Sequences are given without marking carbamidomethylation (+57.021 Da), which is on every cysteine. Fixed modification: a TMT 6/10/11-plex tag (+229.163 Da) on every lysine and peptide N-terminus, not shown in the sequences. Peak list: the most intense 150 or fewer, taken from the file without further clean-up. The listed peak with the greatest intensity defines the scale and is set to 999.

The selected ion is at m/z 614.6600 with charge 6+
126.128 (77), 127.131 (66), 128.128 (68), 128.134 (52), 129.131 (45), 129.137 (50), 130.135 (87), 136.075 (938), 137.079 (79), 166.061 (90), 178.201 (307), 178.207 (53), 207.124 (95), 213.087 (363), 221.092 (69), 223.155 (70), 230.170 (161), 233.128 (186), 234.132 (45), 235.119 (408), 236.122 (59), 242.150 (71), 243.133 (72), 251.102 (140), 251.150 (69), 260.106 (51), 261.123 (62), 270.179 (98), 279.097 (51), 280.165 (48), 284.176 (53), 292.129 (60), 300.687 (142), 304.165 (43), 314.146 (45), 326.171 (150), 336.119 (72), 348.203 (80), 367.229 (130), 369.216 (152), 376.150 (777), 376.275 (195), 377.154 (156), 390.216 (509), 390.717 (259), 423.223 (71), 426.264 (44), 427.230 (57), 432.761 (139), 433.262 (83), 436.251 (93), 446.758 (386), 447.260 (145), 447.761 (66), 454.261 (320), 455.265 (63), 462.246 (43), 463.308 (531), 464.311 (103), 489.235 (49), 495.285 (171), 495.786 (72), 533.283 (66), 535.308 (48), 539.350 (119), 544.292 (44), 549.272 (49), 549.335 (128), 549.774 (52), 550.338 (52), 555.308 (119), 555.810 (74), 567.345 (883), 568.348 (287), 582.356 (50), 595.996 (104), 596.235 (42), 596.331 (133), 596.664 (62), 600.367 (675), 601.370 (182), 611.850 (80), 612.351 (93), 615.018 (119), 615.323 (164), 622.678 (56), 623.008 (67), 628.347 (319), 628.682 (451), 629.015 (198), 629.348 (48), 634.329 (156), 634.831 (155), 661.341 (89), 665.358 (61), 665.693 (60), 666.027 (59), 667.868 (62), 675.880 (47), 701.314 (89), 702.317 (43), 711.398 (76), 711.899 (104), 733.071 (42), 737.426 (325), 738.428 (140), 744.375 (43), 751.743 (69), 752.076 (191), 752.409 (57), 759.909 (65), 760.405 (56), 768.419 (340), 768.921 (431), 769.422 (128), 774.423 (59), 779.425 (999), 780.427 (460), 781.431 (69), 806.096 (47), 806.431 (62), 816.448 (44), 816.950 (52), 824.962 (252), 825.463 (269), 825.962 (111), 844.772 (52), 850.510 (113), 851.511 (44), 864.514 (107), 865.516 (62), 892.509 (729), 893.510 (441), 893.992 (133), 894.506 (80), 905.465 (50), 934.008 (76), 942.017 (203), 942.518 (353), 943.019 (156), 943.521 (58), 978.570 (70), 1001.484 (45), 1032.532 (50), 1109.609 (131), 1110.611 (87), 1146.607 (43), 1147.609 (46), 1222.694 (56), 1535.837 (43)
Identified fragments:
376.275 → y1 +K
463.308 → y2 +S
600.367 → y3 +H
300.687 → y3++
737.426 → y4 +H
369.216 → y4++
850.510 → y5 +L
978.570 → y6 +Q
1109.609 → y7 +M
555.308 → y7++
1222.694 → y8 +I
611.850 → y8++
675.880 → y9++ +Q
711.398 → y10++ +A
1535.837 → y11 +N
768.419 → y11++
824.962 → y12++ +I
595.996 → y13+++ +H
942.017 → y14++ +P
628.347 → y14+++
751.743 → y18+++
806.096 → y19+++ +Y
367.229 → b1 +H
454.261 → b2 +S
567.345 → b3 +L
284.176 → b3++
779.425 → b5 +PD
390.216 → b5++
892.509 → b6 +L
446.758 → b6++
495.285 → b7++ +P
634.329 → b9++ +YD
744.375 → b11++ +YG
223.155 → y2-H2O++
582.356 → y3-H2O
759.909 → y11-NH3++
816.448 → y12-NH3++
436.251 → b2-H2O
549.335 → b3-H2O
426.264 → a2
539.350 → a3
864.514 → a6
207.124 → internal PH-CO
213.087 → internal PD
221.092 → internal YG
233.128 → internal PY-CO
235.119 → internal PH
242.150 → internal QI
243.133 → internal LE
251.102 → internal YD-CO
251.150 → internal HI
260.106 → internal MQ
261.123 → internal PY
279.097 → internal YD
292.129 → internal YGA
314.146 → internal NAQ
326.171 → internal LPD
336.119 → internal DYG
348.203 → internal PHI
376.150 → internal PYD
423.223 → internal PDLP
427.230 → internal INAQ
462.246 → internal PHIN
489.235 → internal DLPY
533.283 → internal PHINA
596.235 → internal PYDYG
661.341 → internal PHINAQ
701.314 → internal PDLPYD
136.075 → imm(Y)
230.170 → cleaved tag
126.128 → reporter
127.131 → reporter
128.128 → reporter
128.134 → reporter
129.131 → reporter
129.137 → reporter
130.135 → reporter
137.079 → imm(Y) 13C
234.132 → internal PY-CO 13C
236.122 → internal PH 13C
377.154 → internal PYD 13C
390.717 → b5++ 13C
447.260 → b6++ 13C
447.761 → b6++ 13C2
455.265 → b2 13C
464.311 → y2 13C
495.786 → b7++ 13C
550.338 → b3-H2O 13C
555.810 → y7++ 13C
568.348 → b3 13C
596.331 → y13+++ 13C
596.664 → y13+++ 13C2
601.370 → y3 13C
612.351 → y8++ 13C
628.682 → y14+++ 13C
629.015 → y14+++ 13C2
629.348 → y14+++ 13C3
634.831 → b9++ 13C
702.317 → internal PDLPYD 13C
711.899 → y10++ 13C
738.428 → y4 13C
760.405 → y11-NH3++ 13C
768.921 → y11++ 13C
769.422 → y11++ 13C2
780.427 → b5 13C
781.431 → b5 13C2
806.431 → y19+++ 13C
816.950 → y12-NH3++ 13C
825.463 → y12++ 13C
825.962 → y12++ 13C2
851.511 → y5 13C
865.516 → a6 13C
893.510 → b6 13C
894.506 → b6 13C2
942.518 → y14++ 13C
943.019 → y14++ 13C2
943.521 → y14++ 13C3
1110.611 → y7 13C
Sequences that fit:
* HSLPDLPYDYGALEPHINAQIMQLHHSK | confident, 99%
Modifications: only the fixed ones
Elemental formula: C161[13C]8H258N42[15N]2O46S
Calculated mass: 3681.9132 Da
Precursor mass error: +0.9 ppm
Share of listed intensity explained: 89%
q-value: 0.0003
Protein's organism: Mus musculus

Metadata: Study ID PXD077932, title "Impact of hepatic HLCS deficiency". The sample material stems from Mus musculus. Sample conditions: run type: fraction series; material: liver; genotype: Hlcs floxed; time: 24 h fasted; tmt mix: eGFP-injected control and iCre-injected Hlcs liver knockout; fraction: 8. Peptides were generated by digestion with trypsin. Instrument and fragmentation method: Orbitrap Fusion Lumos, HCD.